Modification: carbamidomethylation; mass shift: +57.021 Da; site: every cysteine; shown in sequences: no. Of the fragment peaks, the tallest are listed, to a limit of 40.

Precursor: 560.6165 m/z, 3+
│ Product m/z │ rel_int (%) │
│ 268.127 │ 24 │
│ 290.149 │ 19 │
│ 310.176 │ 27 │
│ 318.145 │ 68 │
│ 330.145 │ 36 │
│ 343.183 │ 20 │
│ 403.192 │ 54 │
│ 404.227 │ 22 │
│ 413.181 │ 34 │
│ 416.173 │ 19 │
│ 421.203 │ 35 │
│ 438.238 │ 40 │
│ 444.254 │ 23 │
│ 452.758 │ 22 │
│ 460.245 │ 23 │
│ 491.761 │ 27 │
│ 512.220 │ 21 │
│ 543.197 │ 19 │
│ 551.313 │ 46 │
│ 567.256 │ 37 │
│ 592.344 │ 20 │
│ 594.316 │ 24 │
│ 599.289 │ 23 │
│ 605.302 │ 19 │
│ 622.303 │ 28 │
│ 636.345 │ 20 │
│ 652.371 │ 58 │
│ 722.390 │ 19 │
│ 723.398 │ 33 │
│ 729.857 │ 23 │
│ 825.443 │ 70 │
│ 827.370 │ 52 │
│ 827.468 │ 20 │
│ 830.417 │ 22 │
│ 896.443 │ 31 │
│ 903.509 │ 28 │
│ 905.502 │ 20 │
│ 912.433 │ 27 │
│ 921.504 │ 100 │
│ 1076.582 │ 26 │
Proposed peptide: EFATYFPTATLQYK
Certainty: 0.90
Mods: none
Theoretical neutral mass: 1678.8243 Da
Precursor mass error: +2.0 ppm
Bonds covered: 6 of 13
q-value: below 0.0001
Species: Flavobacterium johnsoniae
Observed mass: 1678.828 Da
Assignments: 310.176 y2 | 330.145 b3-H2O | 421.203 y3-NH3 | 438.238 y3 | 551.313 y4 | 652.371 y5 | 723.398 y6 | 903.509 y8-H2O | 921.504 y8

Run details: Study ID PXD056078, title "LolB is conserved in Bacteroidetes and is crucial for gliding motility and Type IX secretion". This sample is of Flavobacterium johnsoniae origin. The protease used was trypsin. Spectrometer: timsTOF Pro.